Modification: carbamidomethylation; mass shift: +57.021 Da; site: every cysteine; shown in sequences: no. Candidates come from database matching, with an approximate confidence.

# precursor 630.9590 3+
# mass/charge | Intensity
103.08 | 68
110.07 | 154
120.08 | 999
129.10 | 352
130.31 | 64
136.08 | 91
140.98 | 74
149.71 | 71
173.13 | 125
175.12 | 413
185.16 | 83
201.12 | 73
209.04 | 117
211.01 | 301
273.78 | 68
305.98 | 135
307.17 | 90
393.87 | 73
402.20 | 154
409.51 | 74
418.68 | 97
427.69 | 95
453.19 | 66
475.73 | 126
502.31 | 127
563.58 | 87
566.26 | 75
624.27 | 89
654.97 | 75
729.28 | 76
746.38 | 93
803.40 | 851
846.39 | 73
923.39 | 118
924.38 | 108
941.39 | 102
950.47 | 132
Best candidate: PPHYEETSFGDEAQKR (prob. 90%)
PTMs: none; Formula: C82H119N23O29; Theoretical neutral mass: 1889.8544 Da; Intensity explained: 64%; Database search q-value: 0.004; From protein: Solute carrier family 12 member 1 (SLC12A1, Q13621); Protein's organism: Homo sapiens; Observed mass: 1889.855 Da; Residues the ladder does not order: H3-E5, E6-T7, D11-E12, A13-K15
Identified fragments:
mz,ion
175.12,y(1)
502.31,y(4)
746.38,y(6)
803.40,y(7)
402.20,y(7)++
950.47,y(8)
475.73,y(8)++
566.26,y(14)+++
624.27,b(5)
427.69,b(7)++
941.39,b(8)
307.17,y(5)-H2O++
418.68,b(7)-H2O++
923.39,b(8)-H2O
110.07,imm H
120.08,imm F
136.08,imm Y

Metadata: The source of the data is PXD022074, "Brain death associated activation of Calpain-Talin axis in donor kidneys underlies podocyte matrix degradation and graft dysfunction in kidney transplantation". Organism: Homo sapiens. The sample: run type: fraction series; material: kidney cortex biopsy, pooled; fraction: gel slice 06. Digestion: trypsin. Which instrument? Q Exactive HF.